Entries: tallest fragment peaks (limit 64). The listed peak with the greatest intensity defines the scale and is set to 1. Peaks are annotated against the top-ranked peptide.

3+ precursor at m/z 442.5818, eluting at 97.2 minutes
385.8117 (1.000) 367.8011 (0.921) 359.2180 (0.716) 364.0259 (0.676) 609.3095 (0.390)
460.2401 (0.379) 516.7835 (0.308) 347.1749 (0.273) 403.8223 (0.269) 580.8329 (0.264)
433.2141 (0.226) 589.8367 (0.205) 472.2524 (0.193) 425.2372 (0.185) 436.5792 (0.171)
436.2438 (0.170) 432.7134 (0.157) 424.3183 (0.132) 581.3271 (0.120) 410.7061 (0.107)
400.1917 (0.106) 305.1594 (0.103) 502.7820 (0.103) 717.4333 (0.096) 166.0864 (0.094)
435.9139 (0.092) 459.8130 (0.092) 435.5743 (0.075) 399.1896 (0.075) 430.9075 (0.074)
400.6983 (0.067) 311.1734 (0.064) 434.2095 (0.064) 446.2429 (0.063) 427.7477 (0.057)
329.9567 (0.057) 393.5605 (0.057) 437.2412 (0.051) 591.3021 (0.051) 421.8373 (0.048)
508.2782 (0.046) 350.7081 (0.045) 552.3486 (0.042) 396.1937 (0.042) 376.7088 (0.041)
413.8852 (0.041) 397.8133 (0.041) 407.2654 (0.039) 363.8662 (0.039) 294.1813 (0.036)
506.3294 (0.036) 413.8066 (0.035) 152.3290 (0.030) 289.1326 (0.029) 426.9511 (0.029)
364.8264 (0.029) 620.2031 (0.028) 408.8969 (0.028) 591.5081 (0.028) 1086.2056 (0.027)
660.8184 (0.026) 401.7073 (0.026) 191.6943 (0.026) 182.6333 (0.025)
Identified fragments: 166.0864 = y1; 294.1813 = y2; 407.2654 = y3; 506.3294 = y4; 717.4333 = y6; 359.2180 = y6(2+); 427.7477 = y7(2+); 472.2524 = b4; 609.3095 = b5; 305.1594 = b5(2+); 410.7061 = b7(2+); 460.2401 = b8(2+); 516.7835 = b9(2+); 580.8329 = b10(2+); 350.7081 = y6-NH3(2+); 591.3021 = b5-H2O; 436.5792 = precursor-H2O(3+); 311.1734 = int PNV; 552.3486 = int PNVLK
Best hit: RSLDHPNVLKF - 99%
Modified residues: none
Calculated monoisotopic mass: 1324.7252 Da
Mass error: -1.2 ppm
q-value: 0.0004
Taxon: Homo sapiens
Precursor neutral mass: 1324.724 Da
Stretches of unproven order: R1-D4, P6-N7

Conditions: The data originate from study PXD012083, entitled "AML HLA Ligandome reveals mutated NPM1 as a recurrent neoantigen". The sample was obtained from Homo sapiens. The sample: material: peripheral blood mononuclear cells; clinical group: acute myeloid leukemia; extract: HLA-bound peptides (immunoprecipitation). Protease: none. Precursor fragmentation: CID.